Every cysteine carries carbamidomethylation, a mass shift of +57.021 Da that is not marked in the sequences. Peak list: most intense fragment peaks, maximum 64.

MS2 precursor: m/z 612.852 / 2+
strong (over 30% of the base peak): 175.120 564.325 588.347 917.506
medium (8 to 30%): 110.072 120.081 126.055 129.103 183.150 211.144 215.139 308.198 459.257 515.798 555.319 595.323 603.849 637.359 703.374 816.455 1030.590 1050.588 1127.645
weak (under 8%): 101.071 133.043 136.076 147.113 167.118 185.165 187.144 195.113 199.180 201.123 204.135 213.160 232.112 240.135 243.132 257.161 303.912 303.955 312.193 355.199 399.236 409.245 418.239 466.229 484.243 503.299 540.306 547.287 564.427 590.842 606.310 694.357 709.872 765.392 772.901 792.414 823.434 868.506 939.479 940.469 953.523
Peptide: PPLTLDGIKDR - near certain
PTMs: none
Chemical formula: C54H93N15O17
Monoisotopic mass: 1223.6874 Da
Protein's organism: Mus musculus
Observed mass: 1223.689 Da
Order taken from the database: G7-I8, K9-D10
Assignments: 564.325 [y10^2+]; 175.120 [y1]; 917.506 [y8]; 588.347 [y5]; 1127.645 [y10]; 603.849 [parent-18^2+]; 1030.590 [y9]; 703.374 [y6]; 183.150 [internal PL-28]; 637.359 [b6]; 816.455 [y7]; 459.257 [y8^2+]; 555.319 [y10-18^2+]; 211.144 [internal PL]; 1050.588 [b10]; 308.198 [b3]; 215.139 [internal LT]; 515.798 [y9^2+]; 195.113 [b2]; 312.193 [internal PLT]; 409.245 [b4]; 540.306 [internal PLTLD]; 167.118 [a2]; 187.144 [internal LT-28]; 418.239 [y3]

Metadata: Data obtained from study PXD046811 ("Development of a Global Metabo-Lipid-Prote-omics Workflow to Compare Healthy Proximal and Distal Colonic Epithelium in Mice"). The sample originates from Mus musculus. Sample conditions: genotype: wild type; health: healthy. Proteins were digested with trypsin. Instrument: Q Exactive HF-X; fragmentation: HCD.